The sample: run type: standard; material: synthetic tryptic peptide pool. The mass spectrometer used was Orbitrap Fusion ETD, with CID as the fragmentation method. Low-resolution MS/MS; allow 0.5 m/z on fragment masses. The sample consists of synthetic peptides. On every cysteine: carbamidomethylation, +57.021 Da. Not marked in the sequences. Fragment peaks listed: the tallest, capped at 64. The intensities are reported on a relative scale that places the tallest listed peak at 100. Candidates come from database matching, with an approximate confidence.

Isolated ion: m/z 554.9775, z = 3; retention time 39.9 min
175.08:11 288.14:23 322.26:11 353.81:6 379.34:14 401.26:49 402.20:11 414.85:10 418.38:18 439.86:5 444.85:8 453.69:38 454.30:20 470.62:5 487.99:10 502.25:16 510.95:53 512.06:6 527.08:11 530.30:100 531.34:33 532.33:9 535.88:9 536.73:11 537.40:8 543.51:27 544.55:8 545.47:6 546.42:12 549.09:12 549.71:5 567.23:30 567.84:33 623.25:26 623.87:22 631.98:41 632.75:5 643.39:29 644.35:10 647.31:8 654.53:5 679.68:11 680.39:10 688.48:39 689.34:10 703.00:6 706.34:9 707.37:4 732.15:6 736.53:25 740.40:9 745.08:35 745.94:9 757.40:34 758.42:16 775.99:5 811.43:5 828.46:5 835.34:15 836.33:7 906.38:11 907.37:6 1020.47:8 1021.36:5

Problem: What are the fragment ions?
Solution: 530.30 is y4, 510.95 is b10²⁺, 401.26 is y3, 631.98 is b12²⁺, 688.48 is b13²⁺, 453.69 is b9²⁺, 745.08 is b14²⁺, 757.40 is y6, 531.34 is y4 isotope, 567.23 is b11²⁺, 643.39 is y5, 623.25 is b12-NH3²⁺ or b12-H2O²⁺, 288.14 is y2, 418.38 is b8²⁺, 758.42 is y6 isotope, 835.34 is b8, 379.34 is y6²⁺, 549.09 is parent-H2O³⁺, 175.08 is y1, 906.38 is b9, 322.26 is y5²⁺ or b3, 402.20 is y3 isotope, 644.35 is y5 isotope, 414.85 is y7²⁺, 706.34 is b7, 740.40 is y6-NH3 or y13²⁺, 1020.47 is b10, 444.85 is b9-H2O²⁺, 836.33 is b8 isotope, 353.81 is b7²⁺, 907.37 is b9 isotope, 828.46 is y7, 811.43 is y7-NH3, 1021.36 is b10 isotope, 707.37 is b7 isotope

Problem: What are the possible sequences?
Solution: ALHLAAEEANLELIR
Match confidence: 99%